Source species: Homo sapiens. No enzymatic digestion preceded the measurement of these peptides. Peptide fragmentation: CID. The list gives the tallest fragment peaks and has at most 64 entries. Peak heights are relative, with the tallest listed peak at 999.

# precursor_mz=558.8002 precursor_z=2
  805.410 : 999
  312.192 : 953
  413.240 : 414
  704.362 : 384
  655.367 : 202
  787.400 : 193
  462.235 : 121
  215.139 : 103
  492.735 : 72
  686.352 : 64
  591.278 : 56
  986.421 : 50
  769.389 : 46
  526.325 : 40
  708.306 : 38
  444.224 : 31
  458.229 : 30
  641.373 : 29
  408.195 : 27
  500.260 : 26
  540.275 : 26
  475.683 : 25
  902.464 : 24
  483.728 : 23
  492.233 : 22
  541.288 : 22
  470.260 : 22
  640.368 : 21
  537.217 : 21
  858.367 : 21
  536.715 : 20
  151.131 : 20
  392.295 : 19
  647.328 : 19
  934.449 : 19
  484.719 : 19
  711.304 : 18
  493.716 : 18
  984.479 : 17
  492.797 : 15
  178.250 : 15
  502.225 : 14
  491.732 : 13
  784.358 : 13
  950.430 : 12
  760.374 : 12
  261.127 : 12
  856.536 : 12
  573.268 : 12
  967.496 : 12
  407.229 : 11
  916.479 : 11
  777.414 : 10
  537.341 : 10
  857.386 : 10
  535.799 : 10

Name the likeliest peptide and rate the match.
* SLGGFEITPPV (firm)

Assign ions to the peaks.
y2 (215.139), y3 (312.192), y4 (413.240), b5-H2O (444.224), b5 (462.235), y5 (526.325), b6-H2O (573.268), b6 (591.278), y6 (655.367), b7-H2O (686.352), b7 (704.362), a8 (777.414), b8-H2O (787.400), b8 (805.410), b9 (902.464), y9 (916.479)

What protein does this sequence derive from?
Nucleophosmin (NPM1, P06748), residues 88 to 98.